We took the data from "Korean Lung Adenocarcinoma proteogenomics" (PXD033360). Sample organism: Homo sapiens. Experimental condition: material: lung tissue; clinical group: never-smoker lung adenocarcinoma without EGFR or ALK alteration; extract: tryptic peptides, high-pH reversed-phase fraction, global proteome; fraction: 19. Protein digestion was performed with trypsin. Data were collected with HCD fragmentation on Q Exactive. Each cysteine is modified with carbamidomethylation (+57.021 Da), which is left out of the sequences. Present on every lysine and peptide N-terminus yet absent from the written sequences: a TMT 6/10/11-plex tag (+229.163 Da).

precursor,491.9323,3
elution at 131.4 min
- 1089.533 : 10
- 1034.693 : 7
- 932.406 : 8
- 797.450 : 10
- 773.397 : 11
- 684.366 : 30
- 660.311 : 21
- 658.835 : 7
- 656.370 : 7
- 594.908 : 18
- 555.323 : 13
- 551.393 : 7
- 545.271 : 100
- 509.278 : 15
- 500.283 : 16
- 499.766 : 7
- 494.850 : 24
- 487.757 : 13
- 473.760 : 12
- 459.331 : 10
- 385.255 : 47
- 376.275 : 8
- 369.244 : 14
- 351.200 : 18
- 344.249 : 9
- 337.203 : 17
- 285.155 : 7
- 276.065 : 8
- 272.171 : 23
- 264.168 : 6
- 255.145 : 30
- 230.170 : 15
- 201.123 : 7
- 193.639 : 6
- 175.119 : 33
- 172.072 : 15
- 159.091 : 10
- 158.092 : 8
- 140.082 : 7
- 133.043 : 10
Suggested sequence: RWELCDIPR - firm
PTMs: only the fixed ones; Chemical formula: C62[13C]4H105N18[15N]O17S; Error: -0.7 ppm; Matched intensity: 67%; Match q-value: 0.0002; Source protein: Plasminogen (PLG, P00747); Protein positions: 253-261; Protein's organism: Homo sapiens; Precursor neutral mass: 1472.775 Da; Residues the ladder does not order: W2-E3
Ions assigned: [(175.119, "y1 +R"), (272.171, "y2 +P"), (385.255, "y3 +I"), (500.283, "y4 +D"), (660.311, "y5 +C"), (773.397, "y6 +L"), (193.639, "b1^2+ +R"), (351.200, "b3^2+ +WE"), (487.757, "b5^2+ +LC"), (1089.533, "b6 +D"), (545.271, "b6^2+"), (158.092, "y1-NH3"), (255.145, "y2-NH3"), (555.323, "b2-NH3"), (684.366, "b3-NH3"), (797.450, "b4-NH3"), (276.065, "internal CD"), (133.043, "immonium C(cam)"), (159.091, "immonium W"), (230.170, "whole tag")]